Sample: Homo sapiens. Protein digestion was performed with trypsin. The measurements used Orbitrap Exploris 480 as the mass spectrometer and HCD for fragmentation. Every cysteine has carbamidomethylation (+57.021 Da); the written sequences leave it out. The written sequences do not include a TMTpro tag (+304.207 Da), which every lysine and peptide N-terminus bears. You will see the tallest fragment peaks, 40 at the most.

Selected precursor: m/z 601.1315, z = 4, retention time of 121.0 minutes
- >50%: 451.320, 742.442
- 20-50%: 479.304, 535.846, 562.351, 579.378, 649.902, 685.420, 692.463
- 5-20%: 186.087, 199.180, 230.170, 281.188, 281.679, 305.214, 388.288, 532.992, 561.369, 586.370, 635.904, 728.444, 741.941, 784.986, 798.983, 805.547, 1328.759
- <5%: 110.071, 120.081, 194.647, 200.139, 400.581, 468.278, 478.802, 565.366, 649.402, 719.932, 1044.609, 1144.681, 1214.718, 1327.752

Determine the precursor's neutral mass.
Evaluating 4 × (m/z − 1.00728) gives 2400.497 Da.

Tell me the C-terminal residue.
It is lysine (K).

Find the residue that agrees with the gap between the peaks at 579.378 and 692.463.
The gap amounts to 113.085; the matching residue is leucine or isoleucine (L/I) at residue mass 113.084.

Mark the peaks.
451.320 is y1 +K; 579.378 is y2 +Q; 692.463 is y3 +L; 805.547 is y4 +L; 468.278 is b1 +Y; 479.304 is b3++ +GK; 535.846 is b4++ +L; 649.902 is b6++ +EV; 685.420 is b7++ +A; 742.442 is b8++ +N; 798.983 is b9++ +L; 561.369 is y2-H2O; 562.351 is y2-NH3; 281.679 is y2-NH3++; 186.087 is int AN; 305.214 is cleaved tag

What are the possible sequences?
YGKLEVANLLLQK (confidence 99%)

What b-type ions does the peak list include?
b1, b3, b4, b6, b7, b8 and b9.

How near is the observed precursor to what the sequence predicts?
The error is +1.8 ppm, given a calculated m/z of 601.1304.

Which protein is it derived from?
Ankyrin-3 (ANK3, Q12955), residues 575 to 587.